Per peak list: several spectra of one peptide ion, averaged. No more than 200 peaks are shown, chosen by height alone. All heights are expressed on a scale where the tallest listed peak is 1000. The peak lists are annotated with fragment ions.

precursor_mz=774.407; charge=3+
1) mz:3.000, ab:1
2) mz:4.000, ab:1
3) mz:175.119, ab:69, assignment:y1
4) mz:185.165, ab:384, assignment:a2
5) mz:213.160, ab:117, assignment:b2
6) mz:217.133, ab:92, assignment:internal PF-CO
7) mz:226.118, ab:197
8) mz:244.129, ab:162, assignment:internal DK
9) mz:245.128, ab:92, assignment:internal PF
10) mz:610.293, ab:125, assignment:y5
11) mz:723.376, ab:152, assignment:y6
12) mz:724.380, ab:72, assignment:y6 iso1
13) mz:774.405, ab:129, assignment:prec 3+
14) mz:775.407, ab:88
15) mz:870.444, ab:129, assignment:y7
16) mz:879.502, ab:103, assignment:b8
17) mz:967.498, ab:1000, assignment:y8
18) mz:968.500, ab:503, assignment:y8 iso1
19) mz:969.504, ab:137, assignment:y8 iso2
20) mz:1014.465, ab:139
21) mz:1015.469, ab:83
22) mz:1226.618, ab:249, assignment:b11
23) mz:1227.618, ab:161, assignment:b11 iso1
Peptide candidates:
* VLPDRQAVTMDKPFLNAYSR (very likely)
Modified residues: none | Formula: C103H165N29O30S | Monoisotopic mass: 2320.1998 Da | Matched intensity: 88% | Bonds covered: 8 of 19 | Source protein: Malate synthase A (aceB, P08997) | Location: 294-313 | Organism: Escherichia coli

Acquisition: The specimen is from Escherichia coli. Fragmented by HCD.